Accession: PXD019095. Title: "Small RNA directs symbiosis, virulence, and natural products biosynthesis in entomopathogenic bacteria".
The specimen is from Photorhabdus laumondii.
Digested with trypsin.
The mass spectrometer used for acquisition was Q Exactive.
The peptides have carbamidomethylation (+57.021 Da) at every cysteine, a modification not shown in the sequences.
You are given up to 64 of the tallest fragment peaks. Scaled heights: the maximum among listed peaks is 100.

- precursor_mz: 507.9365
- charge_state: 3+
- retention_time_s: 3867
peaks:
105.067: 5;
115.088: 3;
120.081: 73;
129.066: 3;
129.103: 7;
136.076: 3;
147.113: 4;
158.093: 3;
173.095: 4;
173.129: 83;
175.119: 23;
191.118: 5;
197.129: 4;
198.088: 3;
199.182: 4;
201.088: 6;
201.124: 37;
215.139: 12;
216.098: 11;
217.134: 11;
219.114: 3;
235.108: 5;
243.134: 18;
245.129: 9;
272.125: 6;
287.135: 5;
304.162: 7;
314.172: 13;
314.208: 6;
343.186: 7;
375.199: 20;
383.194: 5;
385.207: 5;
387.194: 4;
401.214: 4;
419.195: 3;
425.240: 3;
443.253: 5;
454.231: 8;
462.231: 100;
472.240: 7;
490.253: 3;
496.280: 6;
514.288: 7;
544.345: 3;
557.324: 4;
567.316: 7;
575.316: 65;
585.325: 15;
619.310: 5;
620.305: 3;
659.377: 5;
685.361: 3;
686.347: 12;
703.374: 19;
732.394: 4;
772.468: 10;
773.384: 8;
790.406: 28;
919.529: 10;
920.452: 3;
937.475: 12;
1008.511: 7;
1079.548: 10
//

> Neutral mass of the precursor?
1520.788 Da [(m/z − 1.00728) × 3].

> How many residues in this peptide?
Number of residues: 14.

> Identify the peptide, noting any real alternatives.
SLIEAAFSQLSAER, probability 99%

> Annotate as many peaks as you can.
y1: 175.119
y2: 304.162
y3: 375.199
y4: 462.231
y5: 575.316
y6: 703.374
y7: 790.406
y8: 937.475
y9: 1008.511
y10: 1079.548
b2: 201.124
b3: 314.208
b4: 443.253
b5: 514.288
b6: 585.325
b7: 732.394
y1-NH3: 158.093
y2-NH3: 287.135
y6-H2O: 685.361
y6-NH3: 686.347
y6-H2O^2: 343.186
y7-NH3: 773.384
y7-NH3^2: 387.194
y8-NH3: 920.452
b4-H2O: 425.240
b5-H2O: 496.280
b6-H2O: 567.316
a2: 173.129
a6: 557.324
int. EA-CO: 173.095
int. AF-CO: 191.118
int. SQ-H2O: 198.088
int. EA: 201.088
int. IE-CO: 215.139
int. SQ: 216.098
int. AF: 219.114
int. FS: 235.108
int. IE: 243.134
int. EAA: 272.125
int. IEA: 314.172
int. IEAA: 385.207
int. EAAF: 419.195
imm(F): 120.081

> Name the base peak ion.
The peak at m/z 462.231 belongs to y4, i.e. the last 4 residues (SAER), charge 1+.

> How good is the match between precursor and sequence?
The calculated m/z equals 507.9351; accordingly, the error equals +2.8 ppm.

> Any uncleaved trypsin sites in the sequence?
No site was missed.